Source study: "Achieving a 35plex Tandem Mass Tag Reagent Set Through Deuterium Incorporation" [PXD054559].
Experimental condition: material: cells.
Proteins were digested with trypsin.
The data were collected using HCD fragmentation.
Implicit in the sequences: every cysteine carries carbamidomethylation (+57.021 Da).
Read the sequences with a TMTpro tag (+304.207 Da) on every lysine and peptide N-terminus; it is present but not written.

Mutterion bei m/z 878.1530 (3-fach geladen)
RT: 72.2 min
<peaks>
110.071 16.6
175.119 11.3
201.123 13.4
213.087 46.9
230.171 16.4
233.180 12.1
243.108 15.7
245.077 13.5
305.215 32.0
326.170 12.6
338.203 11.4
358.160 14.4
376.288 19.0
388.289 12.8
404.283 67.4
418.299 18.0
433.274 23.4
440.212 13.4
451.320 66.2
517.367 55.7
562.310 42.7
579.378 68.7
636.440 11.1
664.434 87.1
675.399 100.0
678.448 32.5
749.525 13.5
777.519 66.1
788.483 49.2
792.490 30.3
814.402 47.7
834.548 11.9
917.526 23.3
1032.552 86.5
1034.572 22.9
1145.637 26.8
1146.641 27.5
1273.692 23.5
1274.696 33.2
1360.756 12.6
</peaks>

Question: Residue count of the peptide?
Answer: 17 residues in total.

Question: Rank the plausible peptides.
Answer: QELIEDLQPDINQNVQK
P(correct): 99%

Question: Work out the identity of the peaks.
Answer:
- int. PD, 213.087
- int. NQ, 243.108
- int. ED, 245.077
- tag ion, 305.215
- int. PDI, 326.170
- int. IED, 358.160
- b1, 433.274
- int. PDIN, 440.212
- y1, 451.320
- b2, 562.310
- y2, 579.378
- b3, 675.399
- y3, 678.448
- b4, 788.483
- y4, 792.490
- b5, 917.526
- b6, 1032.552
- b7, 1145.637
- b7 isotope, 1146.641
- b8, 1273.692
- b8 isotope, 1274.696